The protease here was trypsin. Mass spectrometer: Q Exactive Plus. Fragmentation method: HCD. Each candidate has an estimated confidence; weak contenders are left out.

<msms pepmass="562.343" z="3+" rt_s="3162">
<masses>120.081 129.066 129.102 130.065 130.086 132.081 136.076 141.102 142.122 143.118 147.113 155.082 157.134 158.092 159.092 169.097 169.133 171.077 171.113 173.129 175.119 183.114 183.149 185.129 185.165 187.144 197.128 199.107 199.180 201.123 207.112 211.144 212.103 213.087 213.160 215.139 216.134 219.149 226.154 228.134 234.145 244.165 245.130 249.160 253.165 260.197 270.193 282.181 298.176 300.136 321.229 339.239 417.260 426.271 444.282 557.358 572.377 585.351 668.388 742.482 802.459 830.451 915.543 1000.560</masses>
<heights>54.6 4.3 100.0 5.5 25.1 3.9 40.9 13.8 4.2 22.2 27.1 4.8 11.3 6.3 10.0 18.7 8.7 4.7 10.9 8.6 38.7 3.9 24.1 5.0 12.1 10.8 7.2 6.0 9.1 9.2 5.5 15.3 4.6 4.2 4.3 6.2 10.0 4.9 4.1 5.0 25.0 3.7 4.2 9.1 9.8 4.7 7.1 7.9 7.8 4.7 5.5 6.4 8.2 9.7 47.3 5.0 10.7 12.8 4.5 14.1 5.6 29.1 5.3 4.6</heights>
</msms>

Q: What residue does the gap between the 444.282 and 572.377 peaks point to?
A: Here the gap is 128.095, a match for lysine (K) with its residue mass of 128.095.

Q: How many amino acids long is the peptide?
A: It contains 16 residues.

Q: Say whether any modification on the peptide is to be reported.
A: None to report.

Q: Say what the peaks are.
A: {"y1": 147.113, "y2": 234.145, "y4": 444.282, "y5": 572.377, "y7": 742.482, "b2": 270.193, "b3": 417.260, "b5": 585.351, "b8": 830.451, "b10": 1000.560, "y1-H2O": 129.102, "y1-NH3": 130.086, "y2-H2O": 216.134, "y4-H2O": 426.271, "b2-NH3": 253.165, "b6-H2O": 668.388, "a5": 557.358, "a8": 802.459, "internal-GIG": 228.134, "internal-PIS": 298.176, "internal-IKP": 339.239, "F immonium": 120.081}

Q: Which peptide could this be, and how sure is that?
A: IRFPATSGIGIKPISK
Match probability: 0.99

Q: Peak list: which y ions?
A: y1, y2, y4, y5 and y7.

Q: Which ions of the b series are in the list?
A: b2, b3, b5, b8 and b10.

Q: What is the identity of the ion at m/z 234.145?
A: The peak at m/z 234.145 comes from y2, that is, the last 2 residues (SK), charge 1+.